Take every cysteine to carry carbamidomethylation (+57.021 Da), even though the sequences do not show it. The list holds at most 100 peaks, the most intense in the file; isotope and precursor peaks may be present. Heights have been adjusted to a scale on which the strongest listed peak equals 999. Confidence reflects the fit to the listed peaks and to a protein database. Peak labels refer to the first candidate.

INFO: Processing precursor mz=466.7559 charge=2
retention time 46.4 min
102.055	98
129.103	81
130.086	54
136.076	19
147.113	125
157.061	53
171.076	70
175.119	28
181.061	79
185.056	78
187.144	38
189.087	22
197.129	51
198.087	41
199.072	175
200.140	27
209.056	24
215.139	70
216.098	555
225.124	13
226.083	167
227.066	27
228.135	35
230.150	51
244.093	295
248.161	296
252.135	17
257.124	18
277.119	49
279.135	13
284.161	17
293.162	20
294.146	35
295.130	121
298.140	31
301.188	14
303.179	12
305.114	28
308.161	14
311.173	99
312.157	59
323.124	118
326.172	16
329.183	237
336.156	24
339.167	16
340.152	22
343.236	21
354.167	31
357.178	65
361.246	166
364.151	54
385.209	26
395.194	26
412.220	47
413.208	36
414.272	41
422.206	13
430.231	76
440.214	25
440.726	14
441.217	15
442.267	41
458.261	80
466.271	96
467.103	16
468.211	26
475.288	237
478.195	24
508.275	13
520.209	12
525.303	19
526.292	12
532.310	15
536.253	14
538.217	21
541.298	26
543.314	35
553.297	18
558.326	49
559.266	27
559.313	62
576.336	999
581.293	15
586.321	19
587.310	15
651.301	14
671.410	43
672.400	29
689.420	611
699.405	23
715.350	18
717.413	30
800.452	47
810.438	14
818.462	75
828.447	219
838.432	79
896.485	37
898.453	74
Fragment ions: y5 (576.336), y6 (689.420), a2 (216.098), y2 (248.161), b2 (244.093), a3 (329.183), y4 (475.288), b2-H2O (226.083), y3 (361.246), y1 (147.113), E immonium (102.055), y1-H2O (129.103), y4-NH3 (458.261), internal-TNLT (430.231), y7 (818.462), internal-IT (215.139), b3 (357.178), y5-NH3 (559.313), y1-NH3 (130.086), internal-IT-H2O (197.129), y2-H2O (230.150), y5-H2O (558.326), y7-H2O (800.452), y6-H2O (671.410), internal-ITNL (442.267), internal-IT-CO (187.144), internal-NL (228.135), y6-NH3 (672.400), internal-NL-CO (200.140), b2-NH3 (227.066), b4-H2O (440.214), b3-NH3 (340.152), y3-H2O (343.236), b3-H2O (339.167), b4-H2O iso1 (441.217)
ID: NEITNLTK 0.99
Modified residues: none | Chemical formula: C39H69N11O15 | Theoretical neutral mass: 931.4975 Da | Error: -0.2 ppm | Explained intensity: 66% | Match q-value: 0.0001 | Measured neutral mass: 931.497 Da | Stretches of unproven order: none

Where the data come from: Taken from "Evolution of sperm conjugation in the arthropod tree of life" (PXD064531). The study traces how sperm conjugation evolved across arthropods and uses comparative proteomics of spermatostyles (sperm conjugate structures) from true bugs to test for molecular convergence with beetles. Spermatostyles pooled from several males were prepared in two replicate samples per species, each split into four gel slices. Protease: trypsin. Note that the instrument was Orbitrap Fusion Lumos.